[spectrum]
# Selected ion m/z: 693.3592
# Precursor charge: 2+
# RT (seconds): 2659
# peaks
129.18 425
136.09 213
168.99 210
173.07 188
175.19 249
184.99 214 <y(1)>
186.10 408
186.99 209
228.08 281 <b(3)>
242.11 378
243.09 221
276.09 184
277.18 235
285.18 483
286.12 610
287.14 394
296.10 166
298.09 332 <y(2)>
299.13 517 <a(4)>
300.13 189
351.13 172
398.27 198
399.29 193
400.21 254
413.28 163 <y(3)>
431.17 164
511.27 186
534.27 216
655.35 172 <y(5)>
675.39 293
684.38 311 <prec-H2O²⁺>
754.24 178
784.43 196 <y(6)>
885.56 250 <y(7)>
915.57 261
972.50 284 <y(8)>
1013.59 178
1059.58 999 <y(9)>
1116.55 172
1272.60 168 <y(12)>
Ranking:
  LGGVSSTEELDIR(+10.01) (confidence 0.99)
Calculated monoisotopic mass: 1384.7073 Da; Precursor error: -2.5 ppm; Matched intensity: 35%; Cleavages seen: 10 of 12; Source protein: E3 ubiquitin-protein ligase BRE1A (RNF20, Q5VTR2); Species: Homo sapiens; Stretches of unproven order: E9-L10

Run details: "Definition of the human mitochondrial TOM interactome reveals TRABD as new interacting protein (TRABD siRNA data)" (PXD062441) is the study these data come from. Sample organism: Homo sapiens. The sample: strain: HEK293 Flp-In T-REx; material: whole cell lysate; medium: SILAC DMEM high glucose with 10% dialyzed FBS; time: 72 h after siRNA transfection; silac mix: TRABD siRNA versus non-targeting siRNA. Cleavage enzyme: trypsin. The peptide ions were fragmented by HCD; the mass spectrometer was Orbitrap Ascend. The fragment scans are low resolution (about ±0.5 m/z).